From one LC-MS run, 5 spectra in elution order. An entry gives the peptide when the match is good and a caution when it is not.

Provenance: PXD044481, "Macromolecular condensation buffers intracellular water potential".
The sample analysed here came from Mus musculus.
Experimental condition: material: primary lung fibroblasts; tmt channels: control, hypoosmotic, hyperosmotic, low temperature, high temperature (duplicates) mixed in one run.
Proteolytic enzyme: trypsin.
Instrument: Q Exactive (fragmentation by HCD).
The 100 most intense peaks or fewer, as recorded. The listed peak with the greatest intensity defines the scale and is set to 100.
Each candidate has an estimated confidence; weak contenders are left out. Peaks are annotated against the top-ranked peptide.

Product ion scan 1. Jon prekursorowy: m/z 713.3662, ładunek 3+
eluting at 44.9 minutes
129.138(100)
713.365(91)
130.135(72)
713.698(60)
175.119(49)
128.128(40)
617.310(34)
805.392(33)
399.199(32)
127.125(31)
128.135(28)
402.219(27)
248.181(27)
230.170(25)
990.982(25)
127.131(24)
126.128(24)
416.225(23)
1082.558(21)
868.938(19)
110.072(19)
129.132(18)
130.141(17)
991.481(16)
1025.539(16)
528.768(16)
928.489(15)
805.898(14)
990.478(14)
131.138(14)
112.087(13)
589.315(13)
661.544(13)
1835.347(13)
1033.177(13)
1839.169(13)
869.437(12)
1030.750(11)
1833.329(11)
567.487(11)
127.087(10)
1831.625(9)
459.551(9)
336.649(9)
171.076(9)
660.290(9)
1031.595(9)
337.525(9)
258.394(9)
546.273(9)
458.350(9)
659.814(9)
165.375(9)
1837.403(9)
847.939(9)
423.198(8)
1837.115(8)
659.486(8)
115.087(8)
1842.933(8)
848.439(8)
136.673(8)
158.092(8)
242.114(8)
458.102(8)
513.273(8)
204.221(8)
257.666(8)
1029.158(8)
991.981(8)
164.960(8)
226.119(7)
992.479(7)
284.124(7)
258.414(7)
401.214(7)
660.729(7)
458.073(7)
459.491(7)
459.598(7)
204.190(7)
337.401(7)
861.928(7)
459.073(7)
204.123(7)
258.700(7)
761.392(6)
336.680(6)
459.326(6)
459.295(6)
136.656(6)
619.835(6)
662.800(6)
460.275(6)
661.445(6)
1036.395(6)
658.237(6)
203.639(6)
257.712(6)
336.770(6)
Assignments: 175.12 is y1 +R | 416.23 is y4 +P(ox)GA | 928.49 is y10 | 1025.54 is y11 +P | 513.27 is y11 2+ | 1082.56 is y12 +G | 619.84 is y13 2+ +R | 761.39 is y16 2+ +PGE | 868.94 is y19 2+ +SGA | 402.22 is b2 +(tmt)-GD | 546.27 is b4 +SG | 617.31 is b5 +A | 528.77 is b9 2+ | 805.39 is b16 2+ | 861.93 is b17 2+ +I | 158.09 is y1-NH3 | 399.20 is y4-NH3 | 589.32 is a5 | 713.37 is parent 3+ | 226.12 is internal GAP | 242.11 is internal P(ox)GA | 284.12 is internal PGE | 112.09 is imm R-NH3 | 230.17 is tag ion | 126.13 is tag reporter | 127.13 is tag reporter | 127.13 is tag reporter | 128.13 is tag reporter | 128.14 is tag reporter | 129.13 is tag reporter | 129.14 is tag reporter | 130.14 is tag reporter | 130.14 is tag reporter | 131.14 is tag reporter | 713.70 is parent 3+ M+1 | 805.90 is b16 2+ M+1 | 869.44 is y19 2+ M+1
Top candidate: (tmt)-GDSGAPGERGPP(ox)GTAGIP(ox)GAR [0.70]

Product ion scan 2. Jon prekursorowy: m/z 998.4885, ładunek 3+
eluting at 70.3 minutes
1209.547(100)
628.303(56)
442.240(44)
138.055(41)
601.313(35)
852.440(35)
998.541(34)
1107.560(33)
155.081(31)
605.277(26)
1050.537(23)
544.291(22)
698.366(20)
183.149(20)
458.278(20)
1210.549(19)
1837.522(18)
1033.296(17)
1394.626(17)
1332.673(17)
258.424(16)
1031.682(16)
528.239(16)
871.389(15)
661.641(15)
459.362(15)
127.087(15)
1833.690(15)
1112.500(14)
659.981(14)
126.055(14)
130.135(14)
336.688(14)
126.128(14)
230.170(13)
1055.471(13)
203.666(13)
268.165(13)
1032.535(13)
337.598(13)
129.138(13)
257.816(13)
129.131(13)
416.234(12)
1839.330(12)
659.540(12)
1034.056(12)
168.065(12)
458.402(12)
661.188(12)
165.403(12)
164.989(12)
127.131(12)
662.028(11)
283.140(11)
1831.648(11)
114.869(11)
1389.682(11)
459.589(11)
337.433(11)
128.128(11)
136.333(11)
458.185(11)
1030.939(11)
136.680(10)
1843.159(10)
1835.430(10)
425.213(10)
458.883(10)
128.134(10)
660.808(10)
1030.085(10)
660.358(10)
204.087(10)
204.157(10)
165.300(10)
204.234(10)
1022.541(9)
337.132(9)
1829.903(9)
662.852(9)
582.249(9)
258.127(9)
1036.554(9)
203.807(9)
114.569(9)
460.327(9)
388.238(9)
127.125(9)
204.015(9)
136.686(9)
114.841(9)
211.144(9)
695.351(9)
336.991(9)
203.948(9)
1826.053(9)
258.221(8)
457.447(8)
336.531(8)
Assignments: 442.24 is y4 | 628.30 is y6 +GE | 871.39 is y9 +GAD | 1055.47 is y11 +PS | 528.24 is y11 2+ | 1112.50 is y12 +G | 1209.55 is y13 +P | 605.28 is y13 2+ | 1394.63 is y15 +GQ | 416.23 is b2 +(tmt)-GE | 544.29 is b3 +Q | 601.31 is b4 +G | 698.37 is b5 +P | 852.44 is b7 +PG | 1050.54 is b9 +PT | 1107.56 is b10 +G | 1332.67 is b12 +PQ | 1389.68 is b13 +G | 425.21 is y4-NH3 | 1032.54 is b9-H2O | 388.24 is a2 | 1022.54 is a9 | 268.17 is internal GPI | 283.14 is internal QGP | 230.17 is tag ion | 126.13 is tag reporter | 127.13 is tag reporter | 127.13 is tag reporter | 128.13 is tag reporter | 128.13 is tag reporter | 129.13 is tag reporter | 129.14 is tag reporter | 130.14 is tag reporter | 1210.55 is y13 M+1
Top candidate: (tmt)-GEQGPPGPTGPQGPIGQPGPSGADGEP(ox)GPR [0.65]

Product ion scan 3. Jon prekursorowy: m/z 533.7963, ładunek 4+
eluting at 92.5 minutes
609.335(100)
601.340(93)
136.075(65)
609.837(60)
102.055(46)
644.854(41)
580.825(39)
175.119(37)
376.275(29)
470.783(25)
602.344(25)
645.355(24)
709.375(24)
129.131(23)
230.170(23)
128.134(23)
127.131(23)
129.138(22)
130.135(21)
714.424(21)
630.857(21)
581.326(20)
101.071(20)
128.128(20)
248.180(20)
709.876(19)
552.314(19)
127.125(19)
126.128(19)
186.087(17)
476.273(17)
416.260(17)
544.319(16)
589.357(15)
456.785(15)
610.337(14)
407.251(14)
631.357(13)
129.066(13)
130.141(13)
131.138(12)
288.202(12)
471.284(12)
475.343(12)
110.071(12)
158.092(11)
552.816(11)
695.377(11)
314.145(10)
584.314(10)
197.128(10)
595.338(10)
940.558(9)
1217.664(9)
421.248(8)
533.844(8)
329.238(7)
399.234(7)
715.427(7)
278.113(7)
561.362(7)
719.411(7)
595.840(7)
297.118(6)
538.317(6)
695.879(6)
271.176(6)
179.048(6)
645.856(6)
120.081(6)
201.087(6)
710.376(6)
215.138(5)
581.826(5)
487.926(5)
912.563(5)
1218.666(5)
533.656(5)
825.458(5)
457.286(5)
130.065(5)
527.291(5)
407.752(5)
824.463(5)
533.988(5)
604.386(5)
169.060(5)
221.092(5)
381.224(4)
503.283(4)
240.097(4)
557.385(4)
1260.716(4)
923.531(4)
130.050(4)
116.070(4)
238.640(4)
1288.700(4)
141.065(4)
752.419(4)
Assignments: 175.12 is y1 +R | 288.20 is y2 +I | 416.26 is y3 +Q | 544.32 is y4 +Q | 601.34 is y5 +G | 714.42 is y6 +I | 695.38 is y13 2+ | 329.24 is b1 +(tmt)-V | 421.25 is b5 2+ | 940.56 is b6 +V | 470.78 is b6 2+ | 552.31 is b7 2+ +Y | 580.83 is b8 2+ +G | 1217.66 is b9 +G | 609.34 is b9 2+ | 1288.70 is b10 +A | 644.85 is b10 2+ | 709.38 is b11 2+ +E | 158.09 is y1-NH3 | 271.18 is y2-NH3 | 399.23 is y3-NH3 | 527.29 is y4-NH3 | 584.31 is y5-NH3 | 825.46 is y7-H2O | 824.46 is b5-NH3 | 923.53 is b6-NH3 | 912.56 is a6 | 129.07 is internal GA | 186.09 is internal GQ | 201.09 is internal AE | 221.09 is internal YG | 278.11 is internal YGG | 314.15 is internal GQQ | 101.07 is imm Q | 102.06 is imm E | 136.08 is imm Y | 230.17 is tag ion | 126.13 is tag reporter | 127.13 is tag reporter | 127.13 is tag reporter | 128.13 is tag reporter | 128.13 is tag reporter | 129.13 is tag reporter | 129.14 is tag reporter | 130.14 is tag reporter | 130.14 is tag reporter | 131.14 is tag reporter | 471.28 is b6 2+ M+1 | 552.82 is b7 2+ M+1 | 581.33 is b8 2+ M+1 | 581.83 is b8 2+ M+2 | 602.34 is y5 M+1 | 609.84 is b9 2+ M+1 | 610.34 is b9 2+ M+2 | 645.36 is b10 2+ M+1 | 645.86 is b10 2+ M+2 | 695.88 is y13 2+ M+1 | 709.88 is b11 2+ M+1 | 710.38 is b11 2+ M+2 | 715.43 is y6 M+1 | 1218.67 is b9 M+1
Top candidate: (tmt)-VRPC(cam)VVYGGAEIGQQIR as its M+1 isotope [0.99]
Molecular formula: C90[13C]4H156N27[15N]O26S
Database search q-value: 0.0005
Protein: ATP-dependent RNA helicase DDX3X (Ddx3x, Q62167)

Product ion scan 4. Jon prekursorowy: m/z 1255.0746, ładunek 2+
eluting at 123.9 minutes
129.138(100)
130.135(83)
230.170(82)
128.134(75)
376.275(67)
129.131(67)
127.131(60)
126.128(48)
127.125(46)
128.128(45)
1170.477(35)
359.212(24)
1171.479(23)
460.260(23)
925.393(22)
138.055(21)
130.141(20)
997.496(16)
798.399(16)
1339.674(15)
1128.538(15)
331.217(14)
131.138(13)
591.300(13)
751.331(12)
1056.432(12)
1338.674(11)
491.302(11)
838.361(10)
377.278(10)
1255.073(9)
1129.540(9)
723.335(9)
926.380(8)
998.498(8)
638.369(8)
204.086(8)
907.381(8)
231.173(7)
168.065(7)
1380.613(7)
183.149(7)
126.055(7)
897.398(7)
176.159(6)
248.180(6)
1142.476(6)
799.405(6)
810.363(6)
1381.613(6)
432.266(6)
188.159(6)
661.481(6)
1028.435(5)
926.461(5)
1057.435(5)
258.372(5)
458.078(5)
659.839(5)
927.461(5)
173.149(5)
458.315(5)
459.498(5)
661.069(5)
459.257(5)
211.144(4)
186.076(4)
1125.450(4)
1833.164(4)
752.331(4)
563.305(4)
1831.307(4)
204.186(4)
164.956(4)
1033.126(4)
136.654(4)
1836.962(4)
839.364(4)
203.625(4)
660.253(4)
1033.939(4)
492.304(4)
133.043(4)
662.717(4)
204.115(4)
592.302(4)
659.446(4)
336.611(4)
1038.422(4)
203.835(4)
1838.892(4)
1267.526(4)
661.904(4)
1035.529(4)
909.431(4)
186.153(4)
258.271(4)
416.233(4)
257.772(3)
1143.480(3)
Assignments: 376.28 is y1 +K(tmt) | 491.30 is y2 +D | 638.37 is y3 +F | 798.40 is y4 +C(cam) | 926.46 is y5 +Q | 997.50 is y6 +A | 1128.54 is y7 +M | 1338.67 is y9 +PI | 359.21 is b1 +(tmt)-E | 460.26 is b2 +T | 591.30 is b3 +M | 751.33 is b4 +C(cam) | 838.36 is b5 +S | 925.39 is b6 +S | 1056.43 is b7 +M | 1170.48 is b8 +N | 1267.53 is b9 +P | 1380.61 is b10 +I | 909.43 is y5-NH3 | 907.38 is b6-H2O | 1038.42 is b7-H2O | 331.22 is a1 | 432.27 is a2 | 563.31 is a3 | 723.34 is a4 | 810.36 is a5 | 897.40 is a6 | 1028.44 is a7 | 1142.48 is a8 | 183.15 is internal PI-CO | 211.14 is internal PI | 133.04 is imm C(cam) | 230.17 is tag ion | 126.13 is tag reporter | 127.13 is tag reporter | 127.13 is tag reporter | 128.13 is tag reporter | 128.13 is tag reporter | 129.13 is tag reporter | 129.14 is tag reporter | 130.14 is tag reporter | 130.14 is tag reporter | 131.14 is tag reporter | 231.17 is tag ion M+1 | 377.28 is y1 M+1 | 492.30 is y2 M+1 | 592.30 is b3 M+1 | 752.33 is b4 M+1 | 799.41 is y4 M+1 | 839.36 is b5 M+1 | 927.46 is y5 M+1 | 998.50 is y6 M+1 | 1057.44 is b7 M+1 | 1129.54 is y7 M+1 | 1143.48 is a8 M+1 | 1171.48 is b8 M+1 | 1339.67 is y9 M+1 | 1381.61 is b10 M+1
Top candidate: (tmt)-ETMC(cam)SSMNPIMAQC(cam)FDK(tmt) as its M+1 isotope [0.99]
Molecular formula: C98[13C]8H172N24[15N]2O33S5
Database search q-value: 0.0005
Protein: Unconventional myosin-Ic (Myo1c, Q9WTI7)

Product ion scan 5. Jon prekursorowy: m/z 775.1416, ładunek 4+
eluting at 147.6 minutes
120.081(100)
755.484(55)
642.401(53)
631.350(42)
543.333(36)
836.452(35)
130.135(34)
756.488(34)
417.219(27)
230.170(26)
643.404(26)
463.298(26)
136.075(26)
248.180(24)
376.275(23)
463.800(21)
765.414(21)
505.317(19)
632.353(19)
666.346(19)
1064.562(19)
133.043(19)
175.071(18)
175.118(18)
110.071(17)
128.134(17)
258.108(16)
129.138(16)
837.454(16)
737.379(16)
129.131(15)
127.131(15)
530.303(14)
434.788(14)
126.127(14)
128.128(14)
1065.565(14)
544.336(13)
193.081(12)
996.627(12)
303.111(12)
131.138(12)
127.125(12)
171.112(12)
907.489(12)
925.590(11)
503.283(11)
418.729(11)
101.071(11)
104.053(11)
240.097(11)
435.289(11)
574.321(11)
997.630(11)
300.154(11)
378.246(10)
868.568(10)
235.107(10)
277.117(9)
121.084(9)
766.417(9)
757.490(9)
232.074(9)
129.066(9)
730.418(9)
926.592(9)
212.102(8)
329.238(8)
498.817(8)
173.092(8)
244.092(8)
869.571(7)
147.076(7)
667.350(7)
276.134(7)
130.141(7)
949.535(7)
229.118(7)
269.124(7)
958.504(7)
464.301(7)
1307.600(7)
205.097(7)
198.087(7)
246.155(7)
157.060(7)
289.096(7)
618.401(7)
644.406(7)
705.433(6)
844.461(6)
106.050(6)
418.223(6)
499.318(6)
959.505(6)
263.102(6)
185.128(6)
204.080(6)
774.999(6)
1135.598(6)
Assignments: 175.12 is y1 +R | 246.16 is y2 +A | 417.22 is y4 +GN | 530.30 is y5 +L | 631.35 is y6 +T | 730.42 is y7 +V | 844.46 is y8 +N | 958.50 is y9 +N | 329.24 is b1 +(tmt)-V | 543.33 is b3 +VD | 642.40 is b4 +V | 755.48 is b5 +I | 868.57 is b6 +L | 925.59 is b7 +G | 996.63 is b8 +A | 276.13 is internal GAF | 289.10 is internal GAC(cam) | 303.11 is internal AC(cam)A | 101.07 is imm Q | 104.05 is imm M | 120.08 is imm F | 133.04 is imm C(cam) | 230.17 is tag ion | 126.13 is tag reporter | 127.13 is tag reporter | 127.13 is tag reporter | 128.13 is tag reporter | 128.13 is tag reporter | 129.13 is tag reporter | 129.14 is tag reporter | 130.14 is tag reporter | 130.14 is tag reporter | 131.14 is tag reporter | 121.08 is imm F M+1 | 418.22 is y4 M+1 | 544.34 is b3 M+1 | 632.35 is y6 M+1 | 643.40 is b4 M+1 | 644.41 is b4 M+2 | 756.49 is b5 M+1 | 757.49 is b5 M+2 | 869.57 is b6 M+1 | 926.59 is b7 M+1 | 959.51 is y9 M+1 | 997.63 is b8 M+1
Top candidate: (tmt)-VVDVILGAFGAC(cam)AASQGC(cam)MNNVTLGNAR as its M+3 isotope [0.98]
Molecular formula: C127[13C]4H217N38[15N]O41S3
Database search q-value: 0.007
Protein: 5-oxoprolinase (Oplah, Q8K010)